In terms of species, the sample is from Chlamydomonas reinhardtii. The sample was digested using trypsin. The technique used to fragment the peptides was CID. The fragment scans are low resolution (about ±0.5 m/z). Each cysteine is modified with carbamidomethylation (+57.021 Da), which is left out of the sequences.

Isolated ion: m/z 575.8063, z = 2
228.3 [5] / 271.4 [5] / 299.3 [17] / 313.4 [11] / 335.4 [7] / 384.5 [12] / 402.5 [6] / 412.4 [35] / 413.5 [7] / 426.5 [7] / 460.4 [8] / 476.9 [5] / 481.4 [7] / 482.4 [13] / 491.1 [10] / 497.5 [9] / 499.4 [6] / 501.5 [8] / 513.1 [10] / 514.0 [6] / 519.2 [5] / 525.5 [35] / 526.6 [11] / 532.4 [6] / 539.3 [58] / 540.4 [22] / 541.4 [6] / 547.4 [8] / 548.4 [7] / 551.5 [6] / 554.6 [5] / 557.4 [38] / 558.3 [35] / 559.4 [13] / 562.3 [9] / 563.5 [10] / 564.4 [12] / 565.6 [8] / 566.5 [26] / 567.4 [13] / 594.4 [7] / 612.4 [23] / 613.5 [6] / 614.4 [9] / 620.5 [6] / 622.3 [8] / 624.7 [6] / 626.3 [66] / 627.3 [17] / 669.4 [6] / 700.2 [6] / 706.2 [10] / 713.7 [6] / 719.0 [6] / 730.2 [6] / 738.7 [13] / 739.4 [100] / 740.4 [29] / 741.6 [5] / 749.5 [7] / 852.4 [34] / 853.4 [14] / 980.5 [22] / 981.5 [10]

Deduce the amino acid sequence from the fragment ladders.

The precursor at m/z 575.8063 with charge 2+ has a neutral mass of 1149.598 Da.

y ladder as read from the C-terminus, with water plus a proton (19.018) as the base:
y2 335.4: +316.4 = possibly C(+57.02) + R
y3 482.4: +147.0 = F
y4 539.3: +56.9 = G
y5 626.3: +87.0 = S
y6 739.4: +113.1 = L/I
y7 852.4: +113.0 = L/I
y? 980.5: +128.1 = possibly K/Q, or A + G
Remainder from the last y ion to MH+: 170.1 = possibly A + V, or G + L/I

b ladder (N-terminus first), start = proton (1.007):
b? 228.3: +227.3 = possibly A + R, or K/Q + V, or L/I + N
b? 299.3: +71.0 = A
b? 412.4: +113.1 = L/I
b? 525.5: +113.1 = L/I
b? 612.4: +86.9 = S
b? 669.4: +57.0 = G
Step from the last b ion to MH+ less water: 463.2 = an unresolved gap

Across the two ladders, b 228.3 to the complement of y 980.5: 57.2 = G

Putting the steps together: [gap 170.1]GALLSGF[gap 316.4]. This is not a full sequence. Leu and Ile weigh the same, so both are written L.

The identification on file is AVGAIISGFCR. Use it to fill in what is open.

AV weighs 170.106, for the gap of 170.1.
C(cam)R weighs 316.132, for the gap of 316.4.
Total: 1149.596 Da calculated, 1149.598 Da from the precursor.

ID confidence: very high, 99%
Peak labels: 335.4 [y2], 482.4 [y3], 539.3 [y4], 626.3 [y5], 739.4 [y6], 852.4 [y7], 980.5 [y9], 491.1 [y9 2+], 228.3 [b3], 299.3 [b4], 412.4 [b5], 525.5 [b6], 612.4 [b7], 669.4 [b8], 594.4 [b7-H2O], 271.4 [a4], 497.5 [a6], 413.5 [b5 isotope], 526.6 [b6 isotope], 540.4 [y4 isotope], 613.5 [b7 isotope], 627.3 [y5 isotope], 740.4 [y6 isotope], 853.4 [y7 isotope], 981.5 [y9 isotope]